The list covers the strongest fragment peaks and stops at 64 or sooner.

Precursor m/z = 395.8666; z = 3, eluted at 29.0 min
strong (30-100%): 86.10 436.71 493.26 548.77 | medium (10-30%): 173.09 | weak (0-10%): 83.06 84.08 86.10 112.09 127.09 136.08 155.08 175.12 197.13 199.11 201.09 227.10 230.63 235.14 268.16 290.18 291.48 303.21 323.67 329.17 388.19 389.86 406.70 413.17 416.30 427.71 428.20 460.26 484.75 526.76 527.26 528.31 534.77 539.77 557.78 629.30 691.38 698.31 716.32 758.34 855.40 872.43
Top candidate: AT(fo)LPEADRER
P(correct): 80%
Competing matches: (fo)-ATLPEADRER, 5%
The peaks do not settle the modification site.
Organism: Mus musculus
Labelled peaks (best match):
175.12  y1+
460.26  y3+
230.63  y3++
323.67  y5++
388.19  y6++
872.43  y7+
436.71  y7++
291.48  y7+++
493.26  y8++
329.17  y8+++
557.78  y9++
201.09  b2+
629.30  y5-NH3+
758.34  y6-NH3+
855.40  y7-NH3+
427.71  y7-H2O++
428.20  y7-NH3++
484.75  y8-NH3++
548.77  y9-H2O++
173.09  a2+
389.86  p-H2O+++
199.11  internal PE-CO
227.10  internal PE
413.17  internal PEAD
698.31  internal PEADRE
86.10  Imm-L/I
112.09  Imm-R-NH3

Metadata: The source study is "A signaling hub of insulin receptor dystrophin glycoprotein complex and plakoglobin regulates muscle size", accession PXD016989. The sample was sourced from Mus musculus. Recorded for this sample: extract: anion exchange (Resource Q) protein complex fraction, SDS-PAGE lane in-gel digest. Digestion was done with trypsin. The instrument was Q Exactive, and the fragmentation method was HCD.